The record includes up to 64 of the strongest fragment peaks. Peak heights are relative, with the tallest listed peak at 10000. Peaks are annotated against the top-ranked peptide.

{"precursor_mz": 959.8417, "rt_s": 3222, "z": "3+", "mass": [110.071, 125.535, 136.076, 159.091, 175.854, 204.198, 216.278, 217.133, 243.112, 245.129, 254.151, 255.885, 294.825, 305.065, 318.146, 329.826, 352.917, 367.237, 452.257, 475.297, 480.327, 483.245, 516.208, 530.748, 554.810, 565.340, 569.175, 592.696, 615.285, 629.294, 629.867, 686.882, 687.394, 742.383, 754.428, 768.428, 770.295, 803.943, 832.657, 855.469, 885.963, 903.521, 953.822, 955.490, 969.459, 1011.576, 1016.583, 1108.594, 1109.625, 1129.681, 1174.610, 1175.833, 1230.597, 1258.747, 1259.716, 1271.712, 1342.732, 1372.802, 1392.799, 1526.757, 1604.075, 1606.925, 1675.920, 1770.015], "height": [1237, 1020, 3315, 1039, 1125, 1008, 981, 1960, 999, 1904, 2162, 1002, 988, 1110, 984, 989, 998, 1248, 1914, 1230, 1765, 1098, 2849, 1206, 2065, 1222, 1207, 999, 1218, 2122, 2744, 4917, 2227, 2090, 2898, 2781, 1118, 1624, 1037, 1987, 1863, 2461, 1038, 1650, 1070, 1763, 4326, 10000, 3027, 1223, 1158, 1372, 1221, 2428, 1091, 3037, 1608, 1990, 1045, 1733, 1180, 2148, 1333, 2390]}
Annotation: immonium H at 110.071 | immonium Y at 136.076 | y2 at 243.112 | int. PGV at 254.151 | int. YPG at 318.146 | int. PGVL at 367.237 | b9++ at 452.257 | y5 at 516.208 | y11++ at 554.810 | b11++ at 565.340 | y6 at 629.294 | b12++ at 629.867 | b13++ at 686.882 | y7 at 742.383 | b14++ at 768.428 | b15++ at 803.943 | y8 at 855.469 | b9 at 903.521 | p-H2O+++ at 953.822 | b10 at 1016.583 | y11 at 1108.594 | b11 at 1129.681 | b12 at 1258.747 | y13 at 1342.732
Call: PGSGIIHQIILENYAYPGVLLIGTDSH - 99%
Precursor error: -1.4 ppm
Share of listed intensity explained: 50%
Cleavages seen: 13 of 26
Observed mass: 2876.503 Da
Stretches of unproven order: P1-I9, P17-V19, G23-D25, S26-H27

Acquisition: Taxon: Homo sapiens. Fragmentation | HCD.